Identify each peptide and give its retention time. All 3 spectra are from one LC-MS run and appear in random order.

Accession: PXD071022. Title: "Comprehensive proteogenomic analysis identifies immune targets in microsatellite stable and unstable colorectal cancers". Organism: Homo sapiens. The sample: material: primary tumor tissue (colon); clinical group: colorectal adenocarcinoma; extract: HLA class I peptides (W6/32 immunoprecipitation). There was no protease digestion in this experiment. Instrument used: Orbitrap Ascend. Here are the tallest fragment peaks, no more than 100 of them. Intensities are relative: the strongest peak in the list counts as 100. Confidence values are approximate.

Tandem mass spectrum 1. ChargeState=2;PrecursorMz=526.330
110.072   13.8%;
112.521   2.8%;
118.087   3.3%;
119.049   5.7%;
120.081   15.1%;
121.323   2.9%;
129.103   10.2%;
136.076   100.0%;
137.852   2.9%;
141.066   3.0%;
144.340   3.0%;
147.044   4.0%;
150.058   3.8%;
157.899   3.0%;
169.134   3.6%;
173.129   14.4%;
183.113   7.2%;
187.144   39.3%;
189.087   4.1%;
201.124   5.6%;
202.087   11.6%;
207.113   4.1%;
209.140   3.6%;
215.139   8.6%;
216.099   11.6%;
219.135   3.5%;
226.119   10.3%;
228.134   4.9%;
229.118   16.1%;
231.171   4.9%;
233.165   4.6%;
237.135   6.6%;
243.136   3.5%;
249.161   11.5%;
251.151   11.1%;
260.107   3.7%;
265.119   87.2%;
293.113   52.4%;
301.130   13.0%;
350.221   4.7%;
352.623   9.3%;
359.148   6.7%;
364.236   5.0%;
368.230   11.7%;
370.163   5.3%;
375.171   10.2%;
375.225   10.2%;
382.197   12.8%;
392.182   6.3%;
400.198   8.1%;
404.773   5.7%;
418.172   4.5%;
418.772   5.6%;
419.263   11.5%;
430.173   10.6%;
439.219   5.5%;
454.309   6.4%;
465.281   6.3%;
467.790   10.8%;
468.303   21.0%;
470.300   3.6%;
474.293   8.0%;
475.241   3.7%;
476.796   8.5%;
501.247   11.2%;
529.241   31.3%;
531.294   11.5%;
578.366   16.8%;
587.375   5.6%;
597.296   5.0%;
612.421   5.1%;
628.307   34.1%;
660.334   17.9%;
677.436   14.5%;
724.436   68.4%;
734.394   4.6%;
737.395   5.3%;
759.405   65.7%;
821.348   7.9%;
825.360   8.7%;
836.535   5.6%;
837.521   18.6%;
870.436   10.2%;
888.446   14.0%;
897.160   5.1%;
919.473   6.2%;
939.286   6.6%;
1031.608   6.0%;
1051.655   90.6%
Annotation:
118.087	y(1)+ +V
375.225	y(3)+ +KE
474.293	y(4)+ +V
587.375	y(5)+ +L
724.436	y(6)+ +H
837.521	y(7)+ +L
419.263	y(7)++
215.139	b(2)+ +TL
465.281	b(4)+ +LH
578.366	b(5)+ +L
677.436	b(6)+ +V
467.790	b(8)++ +KE
229.118	y(2)-H2O+
187.144	a(2)+
1051.655	prec+
350.221	internal HLV
364.236	internal LLH
470.300	internal LVKE
110.072	imm. H
Leading candidate: TLLHLVKEV [99%]
Another precursor seems to contribute: YEVEYHVL (2+), giving y(2)+ 231.171, b(2)+ 293.113, y(3)+ 368.230, b(3)+ 392.182, y(4)+ 531.294, y(5)+ 660.334, y(6)+ 759.405, b(6)+ 821.348, y(7)+ 888.446
Recorded at 75.2 min

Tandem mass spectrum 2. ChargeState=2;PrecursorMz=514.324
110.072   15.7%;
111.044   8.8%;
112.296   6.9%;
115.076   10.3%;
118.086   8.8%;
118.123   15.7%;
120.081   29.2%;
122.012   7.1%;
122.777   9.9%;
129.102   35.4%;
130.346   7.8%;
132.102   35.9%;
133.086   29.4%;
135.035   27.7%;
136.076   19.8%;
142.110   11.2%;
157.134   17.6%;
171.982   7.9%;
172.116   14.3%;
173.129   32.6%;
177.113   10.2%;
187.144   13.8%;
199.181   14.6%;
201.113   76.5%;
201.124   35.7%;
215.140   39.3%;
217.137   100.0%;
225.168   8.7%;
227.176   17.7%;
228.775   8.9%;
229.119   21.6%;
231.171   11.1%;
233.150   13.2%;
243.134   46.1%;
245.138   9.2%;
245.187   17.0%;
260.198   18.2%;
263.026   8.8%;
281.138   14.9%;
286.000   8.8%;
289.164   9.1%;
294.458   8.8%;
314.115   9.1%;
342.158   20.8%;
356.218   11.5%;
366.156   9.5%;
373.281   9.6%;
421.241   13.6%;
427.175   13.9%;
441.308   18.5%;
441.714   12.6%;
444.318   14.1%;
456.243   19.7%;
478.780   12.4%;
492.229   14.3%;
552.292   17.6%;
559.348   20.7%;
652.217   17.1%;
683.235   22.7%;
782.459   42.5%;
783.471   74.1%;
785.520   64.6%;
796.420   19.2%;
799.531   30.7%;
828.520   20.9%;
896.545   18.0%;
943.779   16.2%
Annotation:
132.102	y(1)+ +L
245.187	y(2)+ +I
373.281	y(3)+ +K
559.348	y(5)+ +EG
785.520	y(7)+ +LL
243.134	b(2)+ +LE
356.218	b(3)+ +L
783.471	b(7)+
896.545	b(8)+ +I
227.176	y(2)-H2O+
215.140	a(2)+
Leading candidate: LELLEGKIL [98%]
Recorded at 108.8 min

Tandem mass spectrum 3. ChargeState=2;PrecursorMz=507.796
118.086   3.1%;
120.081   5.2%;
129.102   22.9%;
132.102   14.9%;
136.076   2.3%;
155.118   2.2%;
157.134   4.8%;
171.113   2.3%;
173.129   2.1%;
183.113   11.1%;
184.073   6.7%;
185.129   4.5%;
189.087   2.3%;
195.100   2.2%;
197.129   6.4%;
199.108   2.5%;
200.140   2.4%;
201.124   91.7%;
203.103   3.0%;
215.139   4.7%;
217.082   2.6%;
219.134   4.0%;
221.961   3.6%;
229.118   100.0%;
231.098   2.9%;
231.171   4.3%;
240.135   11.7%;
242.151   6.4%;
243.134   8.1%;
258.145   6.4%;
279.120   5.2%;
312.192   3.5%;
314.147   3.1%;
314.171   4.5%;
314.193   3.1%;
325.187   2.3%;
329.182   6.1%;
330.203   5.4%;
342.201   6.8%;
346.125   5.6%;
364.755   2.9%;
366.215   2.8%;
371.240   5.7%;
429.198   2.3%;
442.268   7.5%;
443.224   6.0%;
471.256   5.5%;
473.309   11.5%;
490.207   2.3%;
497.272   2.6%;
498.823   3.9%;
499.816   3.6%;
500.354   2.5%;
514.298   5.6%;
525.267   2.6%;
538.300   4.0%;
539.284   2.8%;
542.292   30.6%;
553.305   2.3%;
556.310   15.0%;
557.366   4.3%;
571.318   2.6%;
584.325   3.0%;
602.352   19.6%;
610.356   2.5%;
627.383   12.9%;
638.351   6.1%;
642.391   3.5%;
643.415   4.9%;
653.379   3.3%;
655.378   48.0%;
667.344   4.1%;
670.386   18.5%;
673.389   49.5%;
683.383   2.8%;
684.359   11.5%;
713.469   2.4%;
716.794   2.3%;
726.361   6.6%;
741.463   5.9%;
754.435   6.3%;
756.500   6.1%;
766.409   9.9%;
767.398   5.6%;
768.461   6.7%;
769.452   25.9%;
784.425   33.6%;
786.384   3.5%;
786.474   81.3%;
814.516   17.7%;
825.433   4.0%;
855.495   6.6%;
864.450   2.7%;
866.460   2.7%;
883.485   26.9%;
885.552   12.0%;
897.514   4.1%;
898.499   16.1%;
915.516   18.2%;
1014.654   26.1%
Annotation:
132.102	y(1)+ +L
231.171	y(2)+ +V
473.309	y(4)+ +KN
602.352	y(5)+ +E
673.389	y(6)+ +A
786.474	y(7)+ +I
915.516	y(8)+ +E
229.118	b(2)+ +VE
342.201	b(3)+ +I
784.425	b(7)+
883.485	b(8)+ +V
655.378	y(6)-H2O+
768.461	y(7)-H2O+
769.452	y(7)-NH3+
897.514	y(8)-H2O+
766.409	b(7)-H2O+
767.398	b(7)-NH3+
866.460	b(8)-NH3+
201.124	a(2)+
855.495	a(8)+
157.134	internal IA-CO
185.129	internal IA
215.139	internal EI-CO
240.135	internal EK-H2O
243.134	internal EI
258.145	internal EK
314.171	internal EIA
329.182	internal AEK
442.268	internal IAEK
443.224	internal AEKN
471.256	internal EKNV
Leading candidate: VEIAEKNVL [99%]
Recorded at 60.6 min